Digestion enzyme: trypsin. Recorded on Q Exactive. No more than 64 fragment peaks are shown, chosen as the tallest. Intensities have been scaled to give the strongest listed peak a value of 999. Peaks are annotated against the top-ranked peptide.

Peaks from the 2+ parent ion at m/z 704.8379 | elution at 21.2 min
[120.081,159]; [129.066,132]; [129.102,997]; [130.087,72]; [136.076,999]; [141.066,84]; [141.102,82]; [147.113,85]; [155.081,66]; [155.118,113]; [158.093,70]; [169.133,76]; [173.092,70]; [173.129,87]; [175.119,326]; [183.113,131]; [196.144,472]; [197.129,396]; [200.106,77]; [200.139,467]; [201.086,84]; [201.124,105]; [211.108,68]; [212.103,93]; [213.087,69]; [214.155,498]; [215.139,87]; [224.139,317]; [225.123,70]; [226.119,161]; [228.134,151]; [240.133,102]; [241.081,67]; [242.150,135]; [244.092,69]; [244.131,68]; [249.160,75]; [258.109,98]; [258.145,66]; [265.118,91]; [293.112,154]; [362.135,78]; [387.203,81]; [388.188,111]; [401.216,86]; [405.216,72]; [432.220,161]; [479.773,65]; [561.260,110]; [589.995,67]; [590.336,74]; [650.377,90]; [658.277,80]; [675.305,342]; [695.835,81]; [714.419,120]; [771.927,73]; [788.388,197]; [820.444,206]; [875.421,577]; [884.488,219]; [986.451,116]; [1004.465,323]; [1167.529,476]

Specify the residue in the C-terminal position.
R = arginine.

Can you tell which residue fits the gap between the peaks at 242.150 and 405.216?
A gap of 163.066 fits tyrosine (Y), residue mass 163.063.

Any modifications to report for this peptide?
The answer is no.

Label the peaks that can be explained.
  175.12 y1
  432.22 y3
  561.26 y4
  675.31 y5
  788.39 y6
  875.42 y7
  1004.47 y8
  1167.53 y9
  242.15 b2
  405.22 b3
  158.09 y1-NH3
  658.28 y5-NH3
  986.45 y8-H2O
  224.14 b2-H2O
  225.12 b2-NH3
  387.20 b3-H2O
  388.19 b3-NH3
  214.16 a2
  695.84 prec-H2O^2
  173.13 internal SI-CO
  183.11 internal SI-H2O
  200.14 internal IN-CO
  201.12 internal SI
  228.13 internal IN
  244.09 internal NE
  258.11 internal EQ
  265.12 internal YE-CO
  293.11 internal YE
  136.08 Imm-Y

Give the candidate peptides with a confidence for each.
QLYESINEQER
Confidence in the match: very high, 99%